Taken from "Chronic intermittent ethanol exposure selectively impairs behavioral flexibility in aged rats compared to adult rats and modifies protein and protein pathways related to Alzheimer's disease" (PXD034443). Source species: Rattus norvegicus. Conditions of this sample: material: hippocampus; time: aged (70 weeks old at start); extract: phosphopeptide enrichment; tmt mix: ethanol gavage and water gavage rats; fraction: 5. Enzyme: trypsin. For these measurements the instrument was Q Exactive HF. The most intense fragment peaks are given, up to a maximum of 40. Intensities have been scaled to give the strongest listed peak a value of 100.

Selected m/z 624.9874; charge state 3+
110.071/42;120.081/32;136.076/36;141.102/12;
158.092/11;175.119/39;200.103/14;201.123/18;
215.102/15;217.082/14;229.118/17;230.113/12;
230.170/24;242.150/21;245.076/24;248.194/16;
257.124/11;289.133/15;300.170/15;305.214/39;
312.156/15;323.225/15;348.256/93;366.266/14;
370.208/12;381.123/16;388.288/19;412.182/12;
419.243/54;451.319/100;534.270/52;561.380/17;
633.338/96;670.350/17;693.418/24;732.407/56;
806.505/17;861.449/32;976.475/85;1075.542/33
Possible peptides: {"LQQTQAQVDEVVDIMR": "confident"}
Modifications: none
Elemental formula: C78H133N23O28S
Protein's organism: Rattus norvegicus
Observed mass: 1871.940 Da
Residues the ladder does not order: L1-Q2, T4-A6, I14-M15
Matched peaks: 158.092 y1-NH3, 175.119 y1, 200.103 QA internal, 201.123 EV-CO internal, 215.102 VD internal, 217.082 DE-CO internal, 229.118 EV internal, 230.113 QT internal, 242.150 b2, 245.076 DE internal, 257.124 QQ internal, 289.133 y2-NH3, 370.208 b3, 419.243 y3, 534.270 y4, 633.338 y5, 670.350 b6, 732.407 y6, 861.449 y7, 976.475 y8, 1075.542 y9